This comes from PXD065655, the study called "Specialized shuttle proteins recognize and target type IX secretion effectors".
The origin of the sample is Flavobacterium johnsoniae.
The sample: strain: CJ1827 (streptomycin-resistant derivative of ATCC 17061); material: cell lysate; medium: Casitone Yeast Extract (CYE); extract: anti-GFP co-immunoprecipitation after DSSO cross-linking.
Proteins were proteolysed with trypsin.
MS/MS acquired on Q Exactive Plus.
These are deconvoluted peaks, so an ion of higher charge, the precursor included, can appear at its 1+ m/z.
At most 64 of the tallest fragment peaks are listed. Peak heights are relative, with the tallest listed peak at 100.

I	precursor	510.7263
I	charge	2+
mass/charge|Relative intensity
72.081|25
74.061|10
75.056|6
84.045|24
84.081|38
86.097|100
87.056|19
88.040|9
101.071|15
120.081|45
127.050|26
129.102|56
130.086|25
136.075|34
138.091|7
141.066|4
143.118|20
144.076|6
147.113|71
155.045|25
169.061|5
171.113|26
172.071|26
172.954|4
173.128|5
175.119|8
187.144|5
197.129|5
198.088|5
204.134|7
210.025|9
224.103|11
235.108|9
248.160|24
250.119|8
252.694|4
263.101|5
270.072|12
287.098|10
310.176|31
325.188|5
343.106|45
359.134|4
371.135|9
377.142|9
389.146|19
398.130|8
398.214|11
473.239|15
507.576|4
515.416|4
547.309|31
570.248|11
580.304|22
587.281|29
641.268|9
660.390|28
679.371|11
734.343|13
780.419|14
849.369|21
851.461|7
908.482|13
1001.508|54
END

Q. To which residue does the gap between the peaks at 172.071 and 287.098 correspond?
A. The gap equals 115.027 and corresponds to aspartate (D), which has a residue mass of 115.027.

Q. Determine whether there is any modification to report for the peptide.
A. None.

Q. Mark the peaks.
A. 147.113 is y1 +K, 310.176 is y2 +Y, 473.239 is y3 +Y, 587.281 is y4 +N, 734.343 is y5 +F, 849.369 is y6 +D, 172.071 is b2 +GN, 287.098 is b3 +D, 129.102 is y1-H2O, 130.086 is y1-NH3, 570.248 is y4-NH3, 155.045 is b2-NH3, 270.072 is b3-NH3, 144.076 is a2, 377.142 is int NDF, 84.081 is imm. K-NH3, 87.056 is imm. N, 88.040 is imm. D, 120.081 is imm. F, 136.075 is imm. Y

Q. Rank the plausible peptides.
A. GNDFNYYK
Probability correct: 99%